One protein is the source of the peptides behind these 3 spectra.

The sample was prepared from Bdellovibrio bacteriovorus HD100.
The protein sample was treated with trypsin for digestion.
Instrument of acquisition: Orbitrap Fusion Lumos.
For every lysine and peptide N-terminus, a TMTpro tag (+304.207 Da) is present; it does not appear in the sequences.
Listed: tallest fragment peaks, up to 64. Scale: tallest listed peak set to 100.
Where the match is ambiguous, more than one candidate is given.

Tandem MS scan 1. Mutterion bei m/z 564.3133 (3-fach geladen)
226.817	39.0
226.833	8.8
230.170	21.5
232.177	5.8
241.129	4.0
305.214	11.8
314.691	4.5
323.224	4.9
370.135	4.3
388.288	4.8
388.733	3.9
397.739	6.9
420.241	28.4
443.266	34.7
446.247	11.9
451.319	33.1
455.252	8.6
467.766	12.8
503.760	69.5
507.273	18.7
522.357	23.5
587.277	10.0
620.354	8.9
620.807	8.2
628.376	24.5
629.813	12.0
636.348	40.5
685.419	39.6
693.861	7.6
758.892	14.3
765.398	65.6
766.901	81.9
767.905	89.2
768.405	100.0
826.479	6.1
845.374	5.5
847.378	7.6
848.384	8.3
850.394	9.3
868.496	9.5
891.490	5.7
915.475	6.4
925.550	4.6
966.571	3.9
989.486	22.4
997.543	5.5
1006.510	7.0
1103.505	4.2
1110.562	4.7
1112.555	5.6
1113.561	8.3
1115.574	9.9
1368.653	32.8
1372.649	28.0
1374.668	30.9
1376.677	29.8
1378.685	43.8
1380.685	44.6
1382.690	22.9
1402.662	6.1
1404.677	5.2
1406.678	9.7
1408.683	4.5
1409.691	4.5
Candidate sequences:
  DSLRDDYAK (prob. 99%)
Fragment matches: 451.319 is y1; 522.357 is y2; 685.419 is y3; 915.475 is y5; 636.348 is y8++; 420.241 is b1; 507.273 is b2; 620.354 is b3; 388.733 is b4++; 891.490 is b5; 446.247 is b5++; 1006.510 is b6; 503.760 is b6++; 620.807 is b8++; 989.486 is b6-NH3; 305.214 is whole tag

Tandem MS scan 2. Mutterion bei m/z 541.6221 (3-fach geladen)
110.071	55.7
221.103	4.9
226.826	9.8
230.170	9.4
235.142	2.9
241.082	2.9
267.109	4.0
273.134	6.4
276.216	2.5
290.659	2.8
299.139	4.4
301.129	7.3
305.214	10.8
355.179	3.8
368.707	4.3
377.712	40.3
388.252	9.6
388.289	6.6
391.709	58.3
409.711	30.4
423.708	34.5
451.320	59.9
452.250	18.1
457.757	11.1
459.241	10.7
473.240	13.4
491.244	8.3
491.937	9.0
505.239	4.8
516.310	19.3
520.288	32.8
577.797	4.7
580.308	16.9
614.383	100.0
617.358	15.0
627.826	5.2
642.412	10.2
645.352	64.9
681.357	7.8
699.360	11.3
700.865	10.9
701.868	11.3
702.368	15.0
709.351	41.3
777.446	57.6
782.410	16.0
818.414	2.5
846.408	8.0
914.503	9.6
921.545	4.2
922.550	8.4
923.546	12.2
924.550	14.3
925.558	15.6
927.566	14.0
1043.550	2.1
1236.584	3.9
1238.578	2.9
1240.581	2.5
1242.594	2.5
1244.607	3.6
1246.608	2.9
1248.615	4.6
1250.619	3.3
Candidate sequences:
  M[Oxidation]QEHYYK (prob. 99%)
Fragment matches: 451.320 is y1; 614.383 is y2; 777.446 is y3; 914.503 is y4; 457.757 is y4++; 1043.550 is y5; 452.250 is b1; 580.308 is b2; 709.351 is b3; 846.408 is b4; 423.708 is b4++; 505.239 is b5++; 577.797 is y6-NH3++; 516.310 is b2-CH4SO; 645.352 is b3-CH4SO; 782.410 is b4-CH4SO; 681.357 is a3; 818.414 is a4; 520.288 is parent-CH4SO+++; 267.109 is internal EH; 273.134 is internal HY-CO; 301.129 is internal HY; 110.071 is imm(H); 305.214 is whole tag

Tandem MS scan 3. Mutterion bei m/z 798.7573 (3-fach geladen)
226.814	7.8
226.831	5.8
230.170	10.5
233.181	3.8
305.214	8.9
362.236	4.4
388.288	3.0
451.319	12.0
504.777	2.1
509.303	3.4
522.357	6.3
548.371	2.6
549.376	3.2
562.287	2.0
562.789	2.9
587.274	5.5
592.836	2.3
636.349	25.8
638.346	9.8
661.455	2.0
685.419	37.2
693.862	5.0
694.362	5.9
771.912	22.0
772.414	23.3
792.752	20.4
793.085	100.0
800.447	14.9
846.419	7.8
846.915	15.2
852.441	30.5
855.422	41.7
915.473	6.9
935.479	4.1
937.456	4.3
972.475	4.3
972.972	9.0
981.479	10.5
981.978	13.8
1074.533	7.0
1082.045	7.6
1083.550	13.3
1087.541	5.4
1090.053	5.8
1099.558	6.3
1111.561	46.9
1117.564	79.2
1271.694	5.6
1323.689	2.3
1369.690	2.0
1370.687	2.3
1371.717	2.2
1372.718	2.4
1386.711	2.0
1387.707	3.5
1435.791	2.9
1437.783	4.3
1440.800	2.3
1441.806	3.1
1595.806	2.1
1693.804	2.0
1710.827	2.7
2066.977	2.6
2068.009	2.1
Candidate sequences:
  GFEVDRDSLRDDYAK (prob. 99%)
Fragment matches: 451.319 is y1; 522.357 is y2; 685.419 is y3; 800.447 is y4; 915.473 is y5; 592.836 is y7++; 1271.694 is y8; 636.349 is y8++; 1386.711 is y9; 693.862 is y9++; 771.912 is y10++; 362.236 is b1; 509.303 is b2; 638.346 is b3; 852.441 is b5; 504.777 is b6++; 562.287 is b7++; 1323.689 is b9; 855.422 is b12++; 972.475 is b14++; 1369.690 is y9-NH3; 846.419 is b12-H2O++; 846.915 is b12-NH3++; 792.752 is parent-H2O+++; 793.085 is parent-NH3+++; 305.214 is whole tag; 694.362 is y9++ iso1; 772.414 is y10++ iso1; 972.972 is b14++ iso1; 1370.687 is y9-NH3 iso1; 1387.707 is y9 iso1

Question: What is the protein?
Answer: DNA-directed RNA polymerase subunit alpha (rpoA, Q6MJ36).

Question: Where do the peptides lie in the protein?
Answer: MQEHYYK (1-7), GFEVDRDSLRDDYAK (17-31), DSLRDDYAK (23-31).

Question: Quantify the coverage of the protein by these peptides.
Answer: Sequence coverage: 22/343 residues, 6%.